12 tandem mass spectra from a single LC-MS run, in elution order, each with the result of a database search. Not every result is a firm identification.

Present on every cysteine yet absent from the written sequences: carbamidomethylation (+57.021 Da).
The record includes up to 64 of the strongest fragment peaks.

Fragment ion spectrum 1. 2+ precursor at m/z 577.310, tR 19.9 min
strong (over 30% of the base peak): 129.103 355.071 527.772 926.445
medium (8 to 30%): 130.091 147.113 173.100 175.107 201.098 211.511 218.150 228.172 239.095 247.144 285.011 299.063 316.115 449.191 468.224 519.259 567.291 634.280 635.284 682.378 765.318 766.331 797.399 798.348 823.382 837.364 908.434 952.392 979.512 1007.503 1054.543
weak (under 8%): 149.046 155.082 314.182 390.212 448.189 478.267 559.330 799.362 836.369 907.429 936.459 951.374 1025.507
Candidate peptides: not identified

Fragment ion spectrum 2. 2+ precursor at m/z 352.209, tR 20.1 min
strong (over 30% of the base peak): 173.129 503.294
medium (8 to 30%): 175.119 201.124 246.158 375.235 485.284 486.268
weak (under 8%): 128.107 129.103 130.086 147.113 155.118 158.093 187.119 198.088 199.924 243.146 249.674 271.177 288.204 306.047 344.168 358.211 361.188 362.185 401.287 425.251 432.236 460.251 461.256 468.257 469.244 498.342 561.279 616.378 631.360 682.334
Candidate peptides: unidentified

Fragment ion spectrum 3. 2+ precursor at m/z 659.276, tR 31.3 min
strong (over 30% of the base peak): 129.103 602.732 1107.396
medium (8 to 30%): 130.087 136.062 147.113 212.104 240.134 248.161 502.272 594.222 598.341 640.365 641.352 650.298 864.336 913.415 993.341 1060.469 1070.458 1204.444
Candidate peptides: no confident match

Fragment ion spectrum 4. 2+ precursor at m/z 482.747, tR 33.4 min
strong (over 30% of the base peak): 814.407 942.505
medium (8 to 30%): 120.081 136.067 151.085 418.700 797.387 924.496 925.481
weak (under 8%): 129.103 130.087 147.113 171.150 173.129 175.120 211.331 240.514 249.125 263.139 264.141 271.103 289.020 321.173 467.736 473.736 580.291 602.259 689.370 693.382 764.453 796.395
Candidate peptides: unknown

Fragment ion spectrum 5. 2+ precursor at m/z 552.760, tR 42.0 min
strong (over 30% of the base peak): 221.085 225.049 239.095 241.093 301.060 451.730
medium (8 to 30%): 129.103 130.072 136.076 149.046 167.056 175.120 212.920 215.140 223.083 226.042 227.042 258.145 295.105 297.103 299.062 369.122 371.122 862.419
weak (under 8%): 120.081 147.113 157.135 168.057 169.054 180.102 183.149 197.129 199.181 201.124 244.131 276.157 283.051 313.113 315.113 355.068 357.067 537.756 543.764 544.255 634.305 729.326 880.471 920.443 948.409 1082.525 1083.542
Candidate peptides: not identified

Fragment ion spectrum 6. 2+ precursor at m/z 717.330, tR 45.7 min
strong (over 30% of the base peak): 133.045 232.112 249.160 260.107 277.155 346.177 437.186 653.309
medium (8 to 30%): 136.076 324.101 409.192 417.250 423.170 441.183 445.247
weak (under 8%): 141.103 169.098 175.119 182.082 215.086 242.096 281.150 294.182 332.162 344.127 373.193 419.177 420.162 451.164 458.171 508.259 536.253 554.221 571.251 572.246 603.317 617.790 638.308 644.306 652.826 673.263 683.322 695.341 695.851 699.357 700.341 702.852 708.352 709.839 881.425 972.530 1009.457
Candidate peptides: unknown

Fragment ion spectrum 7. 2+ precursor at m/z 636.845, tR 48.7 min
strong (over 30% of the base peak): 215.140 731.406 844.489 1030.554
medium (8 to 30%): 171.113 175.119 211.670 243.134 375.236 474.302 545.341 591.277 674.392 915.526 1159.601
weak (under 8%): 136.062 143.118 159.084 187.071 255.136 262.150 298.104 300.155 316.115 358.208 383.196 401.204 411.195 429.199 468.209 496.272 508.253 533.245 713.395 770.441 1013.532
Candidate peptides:
* (ac)-TVWSPNRSKR [0.25]
Interpreted peaks: 175.119 is y1 | 215.140 is a2 | 243.134 is b2 | 411.195 is b3-H2O | 844.489 is y7 | 1013.532 is y8-NH3 | 1030.554 is y8
Likely interfering peptide: IENALGEAVLSR (2+, m/z 636.35): 262.150 is y2 | 375.236 is y3 | 474.302 is y4 | 545.341 is y5 | 731.406 is y7 | 915.526 is y9

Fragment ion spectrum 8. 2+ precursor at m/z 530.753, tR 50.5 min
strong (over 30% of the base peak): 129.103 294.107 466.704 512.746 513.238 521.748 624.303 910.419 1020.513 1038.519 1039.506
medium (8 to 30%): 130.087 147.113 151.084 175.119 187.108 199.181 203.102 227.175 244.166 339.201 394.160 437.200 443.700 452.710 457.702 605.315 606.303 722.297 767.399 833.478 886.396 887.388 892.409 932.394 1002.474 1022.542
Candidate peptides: no reliable match

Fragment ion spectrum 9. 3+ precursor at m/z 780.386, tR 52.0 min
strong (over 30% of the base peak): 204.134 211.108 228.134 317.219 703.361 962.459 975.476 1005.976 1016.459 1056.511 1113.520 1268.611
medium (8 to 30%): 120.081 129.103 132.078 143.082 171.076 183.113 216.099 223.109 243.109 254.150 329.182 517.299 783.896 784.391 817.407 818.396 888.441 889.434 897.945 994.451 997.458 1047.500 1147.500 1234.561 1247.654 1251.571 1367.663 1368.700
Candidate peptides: no confident match

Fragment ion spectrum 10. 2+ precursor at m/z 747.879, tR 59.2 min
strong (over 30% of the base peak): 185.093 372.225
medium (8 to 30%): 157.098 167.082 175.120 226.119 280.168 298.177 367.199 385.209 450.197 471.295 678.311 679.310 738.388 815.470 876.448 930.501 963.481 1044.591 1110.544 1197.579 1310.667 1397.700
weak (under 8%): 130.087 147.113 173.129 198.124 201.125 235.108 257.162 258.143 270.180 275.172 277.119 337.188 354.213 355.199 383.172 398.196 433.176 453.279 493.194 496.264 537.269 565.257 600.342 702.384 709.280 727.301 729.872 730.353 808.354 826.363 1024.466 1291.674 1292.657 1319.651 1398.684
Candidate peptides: no reliable match

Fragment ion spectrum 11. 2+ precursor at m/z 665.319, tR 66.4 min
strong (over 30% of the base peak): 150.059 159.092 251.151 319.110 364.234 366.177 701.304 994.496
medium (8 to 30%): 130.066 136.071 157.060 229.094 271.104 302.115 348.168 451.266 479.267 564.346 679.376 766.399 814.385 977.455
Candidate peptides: no reliable match

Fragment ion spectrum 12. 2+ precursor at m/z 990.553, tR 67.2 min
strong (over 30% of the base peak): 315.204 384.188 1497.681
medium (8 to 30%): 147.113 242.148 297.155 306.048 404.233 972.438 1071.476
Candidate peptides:
* SPAQILQWQVLSNTVPAK [0.60]
Interpreted peaks: 147.113 is y1 | 297.155 is int. PAQ | 315.204 is y3 | 384.188 is b4

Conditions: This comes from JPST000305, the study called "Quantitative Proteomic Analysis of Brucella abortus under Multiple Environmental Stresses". The sample under study is from Brucella abortus. Sample conditions: strain: 104-M; material: cells. The peptides come from proteins digested with trypsin. Instrument | Q Exactive.